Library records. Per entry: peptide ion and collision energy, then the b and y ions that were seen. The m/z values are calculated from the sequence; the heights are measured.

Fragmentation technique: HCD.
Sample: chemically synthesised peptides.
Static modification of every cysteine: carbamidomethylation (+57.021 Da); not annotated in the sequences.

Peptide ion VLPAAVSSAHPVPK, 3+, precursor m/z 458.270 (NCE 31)
147.113	100	y1
213.160	39	b2
244.166	96	y2
289.176	13	y5^2
411.727	16	y8^2
440.287	34	y4
461.261	21	y9^2
496.780	31	y10^2
532.298	23	y11^2
580.825	53	y12^2
648.383	17	y6
822.447	49	y8
992.552	23	y10
1063.589	18	y11

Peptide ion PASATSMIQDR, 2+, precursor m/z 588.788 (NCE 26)
169.097	45	b2
175.119	9	y1
256.129	22	b3
290.146	3	y2
327.166	14	b4
418.204	10	y3
425.708	1	y7^2
428.214	8	b5
504.743	1	y9^2
515.246	3	b6
531.289	13	y4
540.261	1	y10^2
646.286	3	b7
662.329	16	y5
749.361	38	y6
759.371	3	b8
850.409	49	y7
887.429	1	b9
921.446	24	y8
1002.456	3	b10
1008.478	100	y9
1079.515	37	y10

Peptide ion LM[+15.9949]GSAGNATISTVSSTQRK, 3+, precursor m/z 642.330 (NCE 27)
147.113	1	y1
261.127	16	b2
303.214	1	y2
310.180	1	y5^2
318.148	3	b3
353.696	2	y6^2
403.230	1	y7^2
405.180	2	b4
453.754	2	y8^2
476.217	1	b5
497.270	4	y9^2
532.320	1	y4
553.812	2	y10^2
604.336	4	y11^2
619.352	4	y5
639.854	4	y12^2
647.282	1	b7
696.876	4	y13^2
706.384	15	y6
718.319	2	b8
725.386	19	y14^2
760.905	15	y15^2
804.421	10	y16^2
805.453	8	y7
819.367	3	b9
832.932	100	y17^2
932.451	1	b10
993.532	15	y9
1106.616	4	y10
1207.664	3	y11
1278.701	1	y12